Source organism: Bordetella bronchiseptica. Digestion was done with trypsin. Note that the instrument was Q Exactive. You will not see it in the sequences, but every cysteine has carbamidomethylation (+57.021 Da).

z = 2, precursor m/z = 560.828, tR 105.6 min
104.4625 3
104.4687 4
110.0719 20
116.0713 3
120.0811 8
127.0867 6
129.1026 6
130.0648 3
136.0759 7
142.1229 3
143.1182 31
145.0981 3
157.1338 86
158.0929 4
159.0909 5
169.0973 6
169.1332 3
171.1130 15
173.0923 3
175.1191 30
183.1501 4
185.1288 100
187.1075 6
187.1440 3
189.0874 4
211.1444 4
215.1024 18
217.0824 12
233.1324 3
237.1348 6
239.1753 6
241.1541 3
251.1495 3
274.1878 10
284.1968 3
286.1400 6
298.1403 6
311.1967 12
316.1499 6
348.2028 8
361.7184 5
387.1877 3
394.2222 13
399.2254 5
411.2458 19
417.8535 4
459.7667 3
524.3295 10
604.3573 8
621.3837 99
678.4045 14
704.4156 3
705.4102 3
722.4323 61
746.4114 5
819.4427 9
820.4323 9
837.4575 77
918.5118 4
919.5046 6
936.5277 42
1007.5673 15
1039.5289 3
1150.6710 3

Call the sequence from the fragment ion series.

The 2+ precursor ion, m/z 560.828, has neutral mass 1119.641 Da.

From a start of water plus a proton (19.018), the y ions read from the C-terminal end:
y1 175.1191: +156.1013 = R
y2 274.1878: +99.0687 = V
y3 411.2458: +137.0580 = H
y4 524.3295: +113.0837 = L/I
y5 621.3837: +97.0542 = P
y6 722.4323: +101.0486 = T
y7 837.4575: +115.0252 = D
y8 936.5277: +99.0702 = V
y9 1007.5673: +71.0396 = A
MH+ exceeds the last y ion by 113.08, corresponding to L/I

b series read N-terminus first; origin at a proton (1.007):
b2 185.1288: +184.1215 = maybe A + L/I; order not shown
b3 284.1968: +99.0680 = V
b4 399.2254: +115.0286 = D

LAVDTPLHVR matches; calculated mass 1119.640 Da. These steps cannot tell L from I.

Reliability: high
Fragment matches: 185.1288: b2, 621.3837: y5, 157.1338: a2, 837.4575: y7, 722.4323: y6, 936.5277: y8, 143.1182: AV-CO internal, 175.1191: y1, 110.0719: H immonium, 411.2458: y3, 215.1024: VD internal, 1007.5673: y9, 171.1130: AV internal, 394.2222: y3-NH3, 311.1967: y5++, 217.0824: DT internal, 274.1878: y2, 524.3295: y4, 819.4427: y7-H2O, 820.4323: y7-NH3, 348.2028: PLH internal, 604.3573: y5-NH3, 237.1348: HV internal, 919.5046: y8-NH3, 286.1400: AVD internal, 316.1499: VDT internal, 187.1075: VD-CO internal, 298.1403: VDT-H2O internal, 361.7184: y6++, 399.2254: b4, 189.0874: DT-CO internal, 918.5118: y8-H2O, 211.1444: PL internal, 158.0929: y1-NH3, 183.1501: PL-CO internal, 704.4156: y6-H2O, 251.1495: LH internal, 387.1877: AVDT internal, 459.7667: y8-H2O++, 705.4102: y6-NH3, 284.1968: b3